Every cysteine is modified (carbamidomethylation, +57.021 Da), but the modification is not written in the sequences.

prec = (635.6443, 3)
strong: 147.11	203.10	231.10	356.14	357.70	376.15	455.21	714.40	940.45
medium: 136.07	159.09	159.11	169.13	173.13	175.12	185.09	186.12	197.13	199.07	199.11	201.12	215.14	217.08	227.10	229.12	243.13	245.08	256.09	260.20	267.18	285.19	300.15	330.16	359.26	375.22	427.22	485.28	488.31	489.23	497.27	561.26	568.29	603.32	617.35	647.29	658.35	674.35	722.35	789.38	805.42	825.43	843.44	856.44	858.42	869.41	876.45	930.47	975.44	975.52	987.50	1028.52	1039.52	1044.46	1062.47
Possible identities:
* GKVEM(+15.99)IDEGSEPEEVIK	99%
Formula: C80H133N19O32S | Theoretical neutral mass: 1903.9085 Da | Intensity explained: 50% | Backbone bonds with an ion: 14 of 16 | Source protein: Scinderin like a (scinla, A0A671V506) | Location: 201-217 | Protein's organism: Sparus aurata | Measured neutral mass: 1903.911 Da | Residues the ladder does not order: G1-K2, E4-M5
Ions assigned:
147.11	y1
260.20	y2
359.26	y3
488.31	y4
617.35	y5
714.40	y6
357.70	y6(2+)
843.44	y7
930.47	y8
987.50	y9
186.12	b2
285.19	b3
561.26	b5
674.35	b6
789.38	b7
975.44	b9
1062.47	b10
825.43	y7-H2O
267.18	b3-H2O
199.11	b4-NH3(2+)
497.27	b5-CH4SO
1044.46	b10-H2O
356.14	int EPE
376.15	int VEM(+15.99)
455.21	int PEEV
489.23	int VEM(+15.99)I
568.29	int PEEVI

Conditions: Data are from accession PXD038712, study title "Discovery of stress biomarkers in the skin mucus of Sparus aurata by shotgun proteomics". The sample was taken from Sparus aurata. Conditions of this sample: material: skin mucus; treatment: hypoxia. The protease here was trypsin. MS instrument: Q Exactive.